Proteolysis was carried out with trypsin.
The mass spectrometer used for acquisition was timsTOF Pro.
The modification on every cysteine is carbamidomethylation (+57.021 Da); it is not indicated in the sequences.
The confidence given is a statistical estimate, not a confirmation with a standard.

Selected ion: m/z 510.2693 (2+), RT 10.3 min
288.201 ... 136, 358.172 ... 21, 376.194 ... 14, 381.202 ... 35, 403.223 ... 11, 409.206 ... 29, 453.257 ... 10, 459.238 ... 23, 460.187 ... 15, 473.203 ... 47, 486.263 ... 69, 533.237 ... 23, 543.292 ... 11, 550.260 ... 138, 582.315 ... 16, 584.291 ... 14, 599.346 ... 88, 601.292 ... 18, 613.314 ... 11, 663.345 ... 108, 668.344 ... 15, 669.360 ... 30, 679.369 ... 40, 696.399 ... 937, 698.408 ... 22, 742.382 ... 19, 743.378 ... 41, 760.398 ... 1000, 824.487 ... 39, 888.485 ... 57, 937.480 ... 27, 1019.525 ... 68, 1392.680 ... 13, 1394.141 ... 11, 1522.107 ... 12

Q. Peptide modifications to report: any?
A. Yes, as follows: oxidation on M5.

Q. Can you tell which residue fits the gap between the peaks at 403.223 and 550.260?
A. gap=147.037; residue=methionine (M) with oxidation; residue mass=147.035

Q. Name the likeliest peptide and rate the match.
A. MKPIM[+15.9949]DLR (prob. 0.99)

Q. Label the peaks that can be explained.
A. 760.398 [y6] | 696.399 [y6-CH4SO] | 550.260 [y4] | 288.201 [y2] | 663.345 [y5] | 599.346 [y5-CH4SO] | 486.263 [y4-CH4SO] | 1019.525 [parent] | 888.485 [y7] | 473.203 [internal PIM[+15.9949]D] | 743.378 [y6-NH3] | 824.487 [y7-CH4SO] | 533.237 [y4-NH3] | 742.382 [y6-H2O] | 403.223 [y3]

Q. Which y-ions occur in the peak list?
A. y2, y3, y4, y5, y6 and y7.